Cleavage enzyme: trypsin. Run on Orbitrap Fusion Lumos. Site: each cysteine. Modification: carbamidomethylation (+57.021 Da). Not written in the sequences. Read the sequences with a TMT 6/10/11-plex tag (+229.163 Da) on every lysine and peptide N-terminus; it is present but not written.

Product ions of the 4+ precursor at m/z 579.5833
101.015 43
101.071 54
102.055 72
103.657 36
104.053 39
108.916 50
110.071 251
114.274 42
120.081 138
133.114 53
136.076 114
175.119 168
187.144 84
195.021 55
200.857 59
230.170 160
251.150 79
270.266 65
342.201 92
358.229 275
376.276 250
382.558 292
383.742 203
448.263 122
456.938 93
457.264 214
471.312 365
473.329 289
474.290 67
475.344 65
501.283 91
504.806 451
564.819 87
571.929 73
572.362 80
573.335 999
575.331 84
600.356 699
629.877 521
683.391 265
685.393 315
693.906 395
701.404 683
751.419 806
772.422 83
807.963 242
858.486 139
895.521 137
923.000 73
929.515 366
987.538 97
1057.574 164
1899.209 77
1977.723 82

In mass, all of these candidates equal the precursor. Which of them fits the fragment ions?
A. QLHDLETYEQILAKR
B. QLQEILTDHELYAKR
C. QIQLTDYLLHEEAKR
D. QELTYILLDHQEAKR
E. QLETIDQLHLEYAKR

E.

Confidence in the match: 0.99
What each peak is: 175.119 is y1 | 383.742 is y4++ | 895.521 is y5 | 448.263 is y5++ | 504.806 is y6++ | 573.335 is y7++ | 382.558 is y7+++ | 629.877 is y8++ | 693.906 is y9++ | 751.419 is y10++ | 501.283 is y10+++ | 807.963 is y11++ | 858.486 is y12++ | 923.000 is y13++ | 358.229 is b1 | 471.312 is b2 | 600.356 is b3 | 701.404 is b4 | 929.515 is b6 | 1057.574 is b7 | 564.819 is y7-NH3++ | 685.393 is y9-NH3++ | 683.391 is b4-H2O | 572.362 is a3 | 575.331 is p-NH3++++ | 251.150 is int(LH) | 457.264 is int(LETI) | 101.071 is Imm-Q | 102.055 is Imm-E | 110.071 is Imm-H | 136.076 is Imm-Y | 230.170 is cleaved tag